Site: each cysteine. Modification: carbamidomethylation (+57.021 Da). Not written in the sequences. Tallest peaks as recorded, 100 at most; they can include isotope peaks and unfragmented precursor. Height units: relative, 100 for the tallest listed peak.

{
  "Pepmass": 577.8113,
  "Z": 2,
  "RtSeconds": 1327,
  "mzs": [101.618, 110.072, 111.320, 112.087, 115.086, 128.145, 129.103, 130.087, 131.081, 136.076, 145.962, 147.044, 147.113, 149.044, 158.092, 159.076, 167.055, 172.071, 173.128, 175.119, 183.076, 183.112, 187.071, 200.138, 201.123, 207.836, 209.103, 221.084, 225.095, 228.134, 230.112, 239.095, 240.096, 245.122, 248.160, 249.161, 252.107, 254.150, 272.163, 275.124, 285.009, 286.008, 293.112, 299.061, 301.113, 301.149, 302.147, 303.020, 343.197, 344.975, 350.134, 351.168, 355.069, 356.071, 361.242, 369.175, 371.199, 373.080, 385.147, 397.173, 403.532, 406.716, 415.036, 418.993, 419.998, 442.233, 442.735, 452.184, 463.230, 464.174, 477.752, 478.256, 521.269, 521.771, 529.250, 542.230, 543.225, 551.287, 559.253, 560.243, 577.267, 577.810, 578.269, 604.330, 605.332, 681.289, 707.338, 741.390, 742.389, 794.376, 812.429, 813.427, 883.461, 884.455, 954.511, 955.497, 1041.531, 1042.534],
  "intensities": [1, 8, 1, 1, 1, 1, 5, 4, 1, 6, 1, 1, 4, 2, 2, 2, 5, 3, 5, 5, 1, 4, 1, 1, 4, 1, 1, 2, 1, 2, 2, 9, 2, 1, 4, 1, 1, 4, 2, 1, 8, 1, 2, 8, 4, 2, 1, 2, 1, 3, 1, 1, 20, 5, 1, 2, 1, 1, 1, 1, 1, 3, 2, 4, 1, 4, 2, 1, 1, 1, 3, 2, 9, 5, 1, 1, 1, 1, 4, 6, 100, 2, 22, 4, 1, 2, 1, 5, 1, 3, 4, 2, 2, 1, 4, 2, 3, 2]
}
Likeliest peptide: ISAAAHNELTK, firm, 99%
Molecular formula: C49H83N15O17; Theoretical neutral mass: 1153.6091 Da; Explained intensity: 30%; Measured neutral mass: 1153.608 Da
Fragment annotation: 147.113 -> y1 +K, 248.160 -> y2 +T, 361.242 -> y3 +L, 604.330 -> y5 +NE, 741.390 -> y6 +H, 371.199 -> y6^2, 812.429 -> y7 +A, 406.716 -> y7^2, 883.461 -> y8 +A, 442.233 -> y8^2, 954.511 -> y9 +A, 477.752 -> y9^2, 1041.531 -> y10 +S, 521.269 -> y10^2, 201.123 -> b2 +IS, 272.163 -> b3 +A, 343.197 -> b4 +A, 551.287 -> b6 +AH, 794.376 -> b8 +NE, 129.103 -> y1-18, 130.087 -> y1-17, 183.112 -> b2-18, 254.150 -> b3-18, 173.128 -> a2, 577.810 -> p^2, 230.112 -> int. SAA, 301.149 -> int. SAAA, 110.072 -> H immonium, 249.161 -> y2 iso1, 442.735 -> y8^2 iso1, 478.256 -> y9^2 iso1, 521.771 -> y10^2 iso1, 605.332 -> y5 iso1, 742.389 -> y6 iso1, 813.427 -> y7 iso1, 1042.534 -> y10 iso1

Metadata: The sample was digested using trypsin. The measurements used Q Exactive HF as the mass spectrometer and HCD for fragmentation.